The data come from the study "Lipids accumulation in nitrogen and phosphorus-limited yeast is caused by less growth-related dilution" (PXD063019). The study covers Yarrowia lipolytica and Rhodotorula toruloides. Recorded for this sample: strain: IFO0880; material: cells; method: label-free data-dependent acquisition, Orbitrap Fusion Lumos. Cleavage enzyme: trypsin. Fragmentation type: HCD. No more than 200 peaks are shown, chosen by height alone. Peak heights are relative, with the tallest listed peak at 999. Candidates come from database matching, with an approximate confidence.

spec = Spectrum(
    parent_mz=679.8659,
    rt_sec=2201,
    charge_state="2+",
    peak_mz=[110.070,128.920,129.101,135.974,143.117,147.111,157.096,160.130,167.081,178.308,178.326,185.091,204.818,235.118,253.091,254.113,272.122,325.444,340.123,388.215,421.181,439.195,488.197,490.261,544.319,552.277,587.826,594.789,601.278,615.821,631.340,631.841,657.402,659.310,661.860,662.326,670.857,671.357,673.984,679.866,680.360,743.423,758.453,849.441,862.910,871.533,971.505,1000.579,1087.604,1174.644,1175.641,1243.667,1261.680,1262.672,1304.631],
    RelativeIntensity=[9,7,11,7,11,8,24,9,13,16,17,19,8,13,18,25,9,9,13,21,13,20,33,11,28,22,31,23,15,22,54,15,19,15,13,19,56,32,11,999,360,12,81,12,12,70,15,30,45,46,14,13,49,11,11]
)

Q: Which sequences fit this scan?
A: PSSSEITIRGPSK (99%)

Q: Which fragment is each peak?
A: y1 147.11, y4 388.22, y5 544.32, y6 657.40, y7 758.45, y8 871.53, y9 1000.58, y10 1087.60, y11 1174.64, y11^2 587.83, y12 1261.68, y12^2 631.34, b2 185.09, b3 272.12, b5 488.20, b6 601.28, b9 971.51, y1-18 129.10, y12-18 1243.67, b2-18 167.08, b3-18 254.11, a2 157.10, p-18^2 670.86, p^2 679.87, y12^2 M+1 631.84, p-18^2 M+1 671.36, y11 M+1 1175.64